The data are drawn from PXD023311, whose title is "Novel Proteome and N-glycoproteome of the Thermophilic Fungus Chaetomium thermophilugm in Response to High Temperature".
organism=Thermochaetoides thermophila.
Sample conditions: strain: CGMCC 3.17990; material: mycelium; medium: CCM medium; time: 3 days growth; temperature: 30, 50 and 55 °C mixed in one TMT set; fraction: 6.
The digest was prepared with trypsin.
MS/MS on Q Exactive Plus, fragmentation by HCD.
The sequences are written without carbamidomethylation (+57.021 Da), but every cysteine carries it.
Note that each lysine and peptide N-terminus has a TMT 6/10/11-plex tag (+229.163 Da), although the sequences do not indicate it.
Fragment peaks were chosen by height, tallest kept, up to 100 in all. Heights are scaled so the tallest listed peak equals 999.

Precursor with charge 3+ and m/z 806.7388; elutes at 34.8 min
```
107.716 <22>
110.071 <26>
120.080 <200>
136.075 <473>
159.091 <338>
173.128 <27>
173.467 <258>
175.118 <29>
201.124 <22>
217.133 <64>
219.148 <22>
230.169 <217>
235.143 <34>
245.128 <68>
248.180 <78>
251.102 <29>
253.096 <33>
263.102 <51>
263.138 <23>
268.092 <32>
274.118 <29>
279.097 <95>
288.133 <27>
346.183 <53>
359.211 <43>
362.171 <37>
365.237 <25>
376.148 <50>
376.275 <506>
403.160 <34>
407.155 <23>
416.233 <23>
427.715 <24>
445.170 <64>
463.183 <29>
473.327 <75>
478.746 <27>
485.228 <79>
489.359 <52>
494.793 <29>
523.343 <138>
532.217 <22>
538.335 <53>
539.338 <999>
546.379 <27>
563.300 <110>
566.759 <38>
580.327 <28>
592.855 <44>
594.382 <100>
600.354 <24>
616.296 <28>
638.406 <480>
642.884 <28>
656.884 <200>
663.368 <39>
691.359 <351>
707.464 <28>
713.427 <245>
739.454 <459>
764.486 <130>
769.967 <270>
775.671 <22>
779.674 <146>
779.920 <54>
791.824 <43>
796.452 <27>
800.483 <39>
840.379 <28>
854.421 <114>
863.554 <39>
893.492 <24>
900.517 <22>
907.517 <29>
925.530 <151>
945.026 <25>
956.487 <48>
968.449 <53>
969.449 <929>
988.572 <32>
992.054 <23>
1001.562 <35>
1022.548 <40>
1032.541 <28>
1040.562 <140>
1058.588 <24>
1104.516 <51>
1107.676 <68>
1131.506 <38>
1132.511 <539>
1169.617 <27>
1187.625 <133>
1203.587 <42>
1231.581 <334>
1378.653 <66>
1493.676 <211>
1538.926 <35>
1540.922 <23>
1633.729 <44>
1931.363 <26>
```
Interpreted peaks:
* 120.08 = F immonium
* 136.08 = Y immonium
* 159.09 = W immonium
* 173.13 = internal TV-CO
* 201.12 = internal TV
* 230.17 = intact tag
* 235.14 = internal YV-CO
* 251.10 = internal YD-CO
* 263.10 = internal FD
* 263.14 = internal YV
* 279.10 = internal YD
* 288.13 = internal WT
* 359.21 = b1
* 362.17 = internal VFD
* 376.28 = y1
* 403.16 = internal DWT
* 407.16 = internal QYD
* 416.23 = b2
* 539.34 = y2
* 563.30 = b3
* 638.41 = y3
* 663.37 = a4
* 691.36 = b4
* 739.45 = y4
* 854.42 = b5
* 907.52 = y5-H2O
* 925.53 = y5
* 969.45 = b6
* 1022.55 = y6-H2O
* 1040.56 = y6
* 1104.52 = a7
* 1132.51 = b7
* 1169.62 = y7-H2O
* 1187.63 = y7
* 1203.59 = a8
* 1231.58 = b8
* 1378.65 = b9
* 1493.68 = b10
Proposed peptide: EGFQYDYVFDWTVYK
ID confidence: 0.99
Alternative assignments: -
Formula: C112[13C]8H162N20[15N]2O31
Precursor error: -1.6 ppm
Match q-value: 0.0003
Organism: Chaetomium thermophilum
Measured neutral mass: 2417.195 Da